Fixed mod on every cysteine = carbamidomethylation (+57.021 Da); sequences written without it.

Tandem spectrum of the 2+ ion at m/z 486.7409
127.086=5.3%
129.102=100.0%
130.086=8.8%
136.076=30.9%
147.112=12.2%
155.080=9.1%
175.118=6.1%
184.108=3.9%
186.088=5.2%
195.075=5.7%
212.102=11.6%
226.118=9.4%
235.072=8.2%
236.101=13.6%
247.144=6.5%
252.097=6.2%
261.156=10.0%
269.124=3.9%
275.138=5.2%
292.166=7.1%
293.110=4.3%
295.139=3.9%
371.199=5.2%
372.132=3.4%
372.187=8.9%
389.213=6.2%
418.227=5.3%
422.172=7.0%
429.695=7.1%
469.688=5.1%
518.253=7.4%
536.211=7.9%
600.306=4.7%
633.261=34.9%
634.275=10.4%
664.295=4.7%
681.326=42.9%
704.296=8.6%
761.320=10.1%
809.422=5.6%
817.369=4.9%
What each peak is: 147.112: y1, 261.156: y2, 389.213: y3, 518.253: y4, 681.326: y5, 809.422: y6, 292.166: b2, 129.102: y1-H2O, 130.086: y1-NH3, 372.187: y3-NH3, 664.295: y5-NH3, 275.138: b2-NH3, 136.076: immonium Y
Best hit: YKYEQNK
Match confidence: almost certain, 99%
Not ruled out: nothing close
Theoretical neutral mass: 971.4712 Da
Explained intensity: 53%
Neutral mass: 971.467 Da
Stretches of unproven order: none
Likely also present: NPGAPNCDK, charge 2, m/z 486.71; its peaks: 212.102: b2, 269.124: b3, 422.172: y3, 536.211: y4, 633.261: y5, 761.320: y7

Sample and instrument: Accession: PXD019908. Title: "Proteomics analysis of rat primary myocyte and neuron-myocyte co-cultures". Source species: Rattus norvegicus. The study asks how sympathetic neurons affect cardiomyocyte network dynamics and conduction, using neonatal rat cardiomyocyte monocultures and sympathetic stellate neuron–cardiomyocyte co-cultures. Label-free proteomics compared co-cultures with myocyte monocultures. Only the co-culture runs are in this set. Protein cleavage by trypsin. Spectra from Q Exactive.